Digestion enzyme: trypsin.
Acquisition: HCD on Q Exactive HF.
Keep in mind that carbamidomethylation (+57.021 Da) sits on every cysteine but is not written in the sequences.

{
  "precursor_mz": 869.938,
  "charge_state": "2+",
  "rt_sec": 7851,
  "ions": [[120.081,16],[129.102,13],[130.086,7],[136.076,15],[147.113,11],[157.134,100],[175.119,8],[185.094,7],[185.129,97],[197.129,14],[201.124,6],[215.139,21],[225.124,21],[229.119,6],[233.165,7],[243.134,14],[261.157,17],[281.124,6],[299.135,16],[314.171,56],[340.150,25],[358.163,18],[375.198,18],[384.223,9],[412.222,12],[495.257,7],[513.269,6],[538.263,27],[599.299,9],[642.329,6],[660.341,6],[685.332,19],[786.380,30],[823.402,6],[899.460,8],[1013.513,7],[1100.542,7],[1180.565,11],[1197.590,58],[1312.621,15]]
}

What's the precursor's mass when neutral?
In daltons, 1737.861, from (m/z − 1.00728) × 2.

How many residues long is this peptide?
Length: 15 residues.

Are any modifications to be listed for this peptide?
No reportable modification.

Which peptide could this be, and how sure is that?
AIELDPSNITFYNNK - 99%

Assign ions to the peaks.
| m/z | ion |
|---|---|
| 120.081 | F immonium |
| 129.102 | y1-H2O |
| 130.086 | y1-NH3 |
| 136.076 | Y immonium |
| 147.113 | y1 |
| 157.134 | a2 |
| 185.094 | PS internal |
| 185.129 | b2 |
| 197.129 | IT-H2O internal |
| 201.124 | LD-CO internal |
| 215.139 | IT internal |
| 225.124 | IE-H2O internal |
| 229.119 | LD internal |
| 243.134 | IE internal |
| 261.157 | y2 |
| 281.124 | PSN-H2O internal |
| 299.135 | PSN internal |
| 314.171 | b3 |
| 340.150 | ELD-H2O internal |
| 358.163 | ELD internal |
| 375.198 | y3 |
| 412.222 | PSNI internal |
| 513.269 | PSNIT internal |
| 538.263 | y4 |
| 599.299 | y10^2 |
| 660.341 | PSNITF internal |
| 685.332 | y5 |
| 786.380 | y6 |
| 899.460 | y7 |
| 1013.513 | y8 |
| 1100.542 | y9 |
| 1180.565 | y10-NH3 |
| 1197.590 | y10 |
| 1312.621 | y11 |

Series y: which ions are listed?
y1, y2, y3, y4, y5, y6, y7, y8, y9, y10 and y11.

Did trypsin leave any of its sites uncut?
Count: 0.

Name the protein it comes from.
Stress-induced-phosphoprotein 1 (sti-1, O16259, Caenorhabditis elegans), residues 31 to 45.